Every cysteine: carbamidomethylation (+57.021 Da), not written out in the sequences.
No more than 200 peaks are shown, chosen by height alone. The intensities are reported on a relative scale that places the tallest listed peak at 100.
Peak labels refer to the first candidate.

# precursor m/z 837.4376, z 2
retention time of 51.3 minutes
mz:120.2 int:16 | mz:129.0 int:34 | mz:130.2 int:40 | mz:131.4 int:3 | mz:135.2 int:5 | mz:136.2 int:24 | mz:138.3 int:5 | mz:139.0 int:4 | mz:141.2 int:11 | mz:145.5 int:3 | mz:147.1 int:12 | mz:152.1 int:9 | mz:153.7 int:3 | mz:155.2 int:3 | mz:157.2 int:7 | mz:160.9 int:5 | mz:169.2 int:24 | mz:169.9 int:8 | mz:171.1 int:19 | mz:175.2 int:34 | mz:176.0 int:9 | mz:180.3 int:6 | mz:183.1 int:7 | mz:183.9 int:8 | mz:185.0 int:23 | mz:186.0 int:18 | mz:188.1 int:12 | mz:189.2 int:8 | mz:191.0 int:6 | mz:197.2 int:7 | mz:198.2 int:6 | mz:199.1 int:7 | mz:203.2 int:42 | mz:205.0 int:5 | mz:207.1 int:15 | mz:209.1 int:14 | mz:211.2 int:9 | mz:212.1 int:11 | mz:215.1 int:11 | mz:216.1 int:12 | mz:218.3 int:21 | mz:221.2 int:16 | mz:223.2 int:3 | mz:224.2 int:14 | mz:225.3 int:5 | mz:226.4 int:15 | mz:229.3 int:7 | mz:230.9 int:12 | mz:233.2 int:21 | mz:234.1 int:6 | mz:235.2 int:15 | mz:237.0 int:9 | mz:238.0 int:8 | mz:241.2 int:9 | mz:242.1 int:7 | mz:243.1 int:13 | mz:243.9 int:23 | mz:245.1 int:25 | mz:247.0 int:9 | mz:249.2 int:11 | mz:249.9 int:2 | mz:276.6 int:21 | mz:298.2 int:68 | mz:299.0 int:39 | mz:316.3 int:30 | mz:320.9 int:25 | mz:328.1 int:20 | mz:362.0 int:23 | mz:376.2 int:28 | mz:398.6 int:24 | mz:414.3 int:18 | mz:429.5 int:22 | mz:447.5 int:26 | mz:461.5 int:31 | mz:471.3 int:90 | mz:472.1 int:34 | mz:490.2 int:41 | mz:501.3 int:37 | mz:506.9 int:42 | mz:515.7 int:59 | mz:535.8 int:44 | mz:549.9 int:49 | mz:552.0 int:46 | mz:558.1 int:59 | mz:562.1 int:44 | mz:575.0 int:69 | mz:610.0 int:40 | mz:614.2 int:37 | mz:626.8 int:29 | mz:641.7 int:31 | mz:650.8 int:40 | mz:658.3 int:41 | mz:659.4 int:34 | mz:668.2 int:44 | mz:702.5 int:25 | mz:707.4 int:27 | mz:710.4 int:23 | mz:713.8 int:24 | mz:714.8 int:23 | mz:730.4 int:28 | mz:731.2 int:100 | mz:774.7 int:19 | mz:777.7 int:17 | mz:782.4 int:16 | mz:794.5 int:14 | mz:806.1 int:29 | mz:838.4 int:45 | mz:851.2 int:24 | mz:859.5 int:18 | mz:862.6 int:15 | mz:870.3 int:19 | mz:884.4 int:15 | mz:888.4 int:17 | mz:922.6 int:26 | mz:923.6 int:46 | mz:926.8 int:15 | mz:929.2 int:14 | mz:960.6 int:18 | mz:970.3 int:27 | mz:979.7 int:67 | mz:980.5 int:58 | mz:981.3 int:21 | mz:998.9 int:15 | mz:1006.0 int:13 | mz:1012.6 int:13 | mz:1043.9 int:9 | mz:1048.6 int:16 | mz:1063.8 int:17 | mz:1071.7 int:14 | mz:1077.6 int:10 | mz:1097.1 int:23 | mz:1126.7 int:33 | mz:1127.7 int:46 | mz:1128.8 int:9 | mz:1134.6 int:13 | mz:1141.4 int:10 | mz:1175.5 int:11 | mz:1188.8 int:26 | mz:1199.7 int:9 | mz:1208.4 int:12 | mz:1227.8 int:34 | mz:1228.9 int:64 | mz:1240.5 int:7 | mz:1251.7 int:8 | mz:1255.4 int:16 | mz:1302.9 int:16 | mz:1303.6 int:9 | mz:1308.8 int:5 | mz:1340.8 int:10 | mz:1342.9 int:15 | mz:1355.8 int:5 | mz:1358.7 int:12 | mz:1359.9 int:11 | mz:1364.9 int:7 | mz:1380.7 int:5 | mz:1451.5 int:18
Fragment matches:
mz,ion
120.2,Imm-F
147.1,y1+
175.2,a2+
185.0,b2-H2O+
203.2,b2+
218.3,y2+
298.2,b3-H2O+
316.3,b3+
414.3,y4+
471.3,y5+
472.1,y5+ isotope
490.2,y11++
707.4,y7+
922.6,y10+
979.7,y11+
1126.7,y12+
1227.8,y13+
1358.7,y14+
Plausible peptides:
1. TTLMTFGGGTHVGPVAK (0.99)
Modifications: none; Theoretical neutral mass: 1672.8607 Da; Precursor mass error: -0.0 ppm; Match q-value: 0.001; Source protein: FAD-binding PCMH-type domain-containing protein (FOXG_03535, A0A0J9ULH8); Residues: 124-140; Organism: Fusarium oxysporum; Precursor neutral mass: 1672.861 Da; Stretches of unproven order: G8-T10, H11-V12, P14-V15

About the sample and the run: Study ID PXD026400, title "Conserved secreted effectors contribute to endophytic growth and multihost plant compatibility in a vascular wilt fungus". Origin (species): Fusarium oxysporum f. sp. lycopersici 4287. Apoplastic fluid or culture filtrate concentrated on 3 kDa cutoff Amicon columns, separated by SDS-PAGE, gel pieces excised and in-gel trypsin digested; LC-MS/MS on LTQ Orbitrap Elite. Conditions of this sample: strain: 4287; extract: secreted proteins, 3 kDa cutoff concentrate, in-gel trypsin digest. The protease used was trypsin. Tandem mass spectra were obtained on LTQ Orbitrap Elite. Fragments were measured at unit resolution, so match them within 0.5 m/z.